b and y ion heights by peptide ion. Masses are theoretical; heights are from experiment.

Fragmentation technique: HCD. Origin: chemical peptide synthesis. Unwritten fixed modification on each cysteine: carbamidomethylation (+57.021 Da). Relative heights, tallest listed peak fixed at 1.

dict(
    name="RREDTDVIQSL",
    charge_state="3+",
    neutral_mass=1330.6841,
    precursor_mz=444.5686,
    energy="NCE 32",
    mz=[132.102, 219.134, 279.143, 387.180, 436.715, 493.257, 557.279, 557.286, 600.802, 773.354, 872.422, 985.506],
    rel_int=[0.260, 0.217, 0.108, 1.000, 0.545, 0.376, 0.301, 0.301, 0.040, 0.036, 0.039, 0.039],
    assignment=["y1", "y2", "b4^2+", "b6^2+", "b7^2+", "b8^2+", "b4", "b9^2+", "b10^2+", "b6", "b7", "b8"]
)

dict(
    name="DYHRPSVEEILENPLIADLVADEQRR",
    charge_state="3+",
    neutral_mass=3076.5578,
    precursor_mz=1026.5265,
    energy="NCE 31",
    mz=[175.119, 230.143, 294.664, 352.178, 387.696, 416.156, 437.230, 459.279, 492.730, 493.773, 551.286, 557.252, 572.258, 586.805, 588.321, 613.794, 643.347, 670.336, 703.348, 734.857, 748.415, 774.385, 791.878, 805.436, 840.405, 855.411, 873.454, 896.947, 926.500, 953.489, 984.453, 986.538, 1046.521, 1101.565, 1113.496, 1172.602, 1226.580, 1245.629, 1253.661, 1285.686, 1339.664, 1468.707, 1582.750],
    rel_int=[0.181, 0.066, 0.624, 0.053, 0.031, 0.067, 0.044, 0.076, 0.015, 1.000, 0.075, 0.138, 0.225, 0.030, 0.171, 0.123, 0.042, 0.070, 0.028, 0.104, 0.125, 0.036, 0.193, 0.154, 0.068, 0.019, 0.040, 0.069, 0.035, 0.032, 0.037, 0.059, 0.038, 0.023, 0.074, 0.049, 0.061, 0.057, 0.172, 0.034, 0.025, 0.064, 0.064],
    assignment=["y1", "y3^2+", "y4^2+", "y5^2+", "y6^2+", "b3", "y7^2+", "y3", "b8^2+", "y8^2+", "y9^2+", "b9^2+", "b4", "y10^2+", "y4", "b10^2+", "y11^2+", "b11^2+", "y5", "b12^2+", "y13^2+", "y6", "b13^2+", "y14^2+", "b14^2+", "b7", "y7", "b15^2+", "y16^2+", "b16^2+", "b8", "y8", "b18^2+", "y9", "b9", "y10", "b10", "b22^2+", "y22^2+", "y11", "b11", "b12", "b13"]
)

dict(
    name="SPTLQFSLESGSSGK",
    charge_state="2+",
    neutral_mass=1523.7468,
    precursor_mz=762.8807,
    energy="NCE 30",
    mz=[147.113, 185.092, 204.134, 286.140, 291.166, 378.198, 399.224, 435.220, 522.252, 527.282, 651.294, 670.838, 674.351, 719.365, 764.378, 851.411, 998.479, 1126.537, 1239.622, 1340.669],
    rel_int=[0.163, 0.252, 0.133, 0.385, 0.091, 0.081, 0.220, 0.144, 0.385, 0.296, 0.257, 0.032, 0.116, 0.289, 0.262, 0.757, 1.000, 0.725, 0.301, 0.195],
    assignment=["y1", "b2", "y2", "b3", "y3", "y4", "b4", "y5", "y6", "b5", "y7", "y13^2+", "b6", "y14^2+", "y8", "y9", "y10", "y11", "y12", "y13"]
)

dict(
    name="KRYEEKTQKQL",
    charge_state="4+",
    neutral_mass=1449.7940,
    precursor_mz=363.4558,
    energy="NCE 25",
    mz=[132.102, 335.185, 355.189, 388.255, 397.888, 417.727, 437.753, 440.574, 441.574, 468.251, 532.280, 583.806, 596.328, 706.352],
    rel_int=[0.355, 0.067, 1.000, 0.074, 0.250, 0.167, 0.069, 0.300, 0.859, 0.093, 0.288, 0.117, 0.317, 0.095],
    assignment=["y1", "y8^3+", "b8^3+", "y3", "b9^3+", "b6^2+", "y7^2+", "b10^3+", "y10^3+", "b7^2+", "b8^2+", "y9^2+", "b9^2+", "b5"]
)